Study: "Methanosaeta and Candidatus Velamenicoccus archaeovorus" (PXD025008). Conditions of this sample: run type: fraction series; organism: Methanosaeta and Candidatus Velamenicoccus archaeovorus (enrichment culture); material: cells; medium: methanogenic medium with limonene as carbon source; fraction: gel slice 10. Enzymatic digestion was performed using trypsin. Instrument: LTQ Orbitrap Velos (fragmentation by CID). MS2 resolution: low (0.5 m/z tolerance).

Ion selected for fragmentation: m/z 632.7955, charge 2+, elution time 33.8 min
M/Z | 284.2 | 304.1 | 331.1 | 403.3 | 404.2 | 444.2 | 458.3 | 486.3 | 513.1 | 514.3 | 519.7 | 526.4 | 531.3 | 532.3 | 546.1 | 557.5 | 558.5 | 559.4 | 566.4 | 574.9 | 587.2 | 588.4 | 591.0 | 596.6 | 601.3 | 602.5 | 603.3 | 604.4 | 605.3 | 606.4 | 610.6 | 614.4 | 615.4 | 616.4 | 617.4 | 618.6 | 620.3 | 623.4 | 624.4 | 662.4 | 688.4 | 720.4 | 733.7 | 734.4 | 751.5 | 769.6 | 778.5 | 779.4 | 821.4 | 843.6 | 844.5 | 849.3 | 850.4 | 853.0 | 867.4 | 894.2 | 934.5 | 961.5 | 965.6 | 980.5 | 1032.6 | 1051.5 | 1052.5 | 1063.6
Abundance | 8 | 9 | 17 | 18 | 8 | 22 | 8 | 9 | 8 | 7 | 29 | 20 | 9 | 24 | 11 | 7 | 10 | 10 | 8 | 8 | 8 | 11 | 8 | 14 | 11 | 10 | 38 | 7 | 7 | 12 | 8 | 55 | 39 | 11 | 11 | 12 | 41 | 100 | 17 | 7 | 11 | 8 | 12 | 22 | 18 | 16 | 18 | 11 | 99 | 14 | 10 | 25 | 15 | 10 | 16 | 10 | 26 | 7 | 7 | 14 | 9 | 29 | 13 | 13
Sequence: SNEISMAEVER
Estimated probability: 0.99
Chemical formula: C50H85N15O21S
Calculated mass: 1263.5765 Da
Precursor mass error: -0.1 ppm
Bonds covered: 7 of 10
Neutral mass: 1263.576 Da
Assigned peaks: 304.1 (y2) | 331.1 (b3) | 403.3 (y3) | 444.2 (b4) | 513.1 (b5-H2O) | 531.3 (b5) | 532.3 (y4 or y9++) | 603.3 (y5) | 604.4 (y5 isotope) | 623.4 (parent-H2O++) | 662.4 (b6) | 734.4 (y6) | 821.4 (y7) | 934.5 (y8) | 961.5 (b9) | 1063.6 (y9)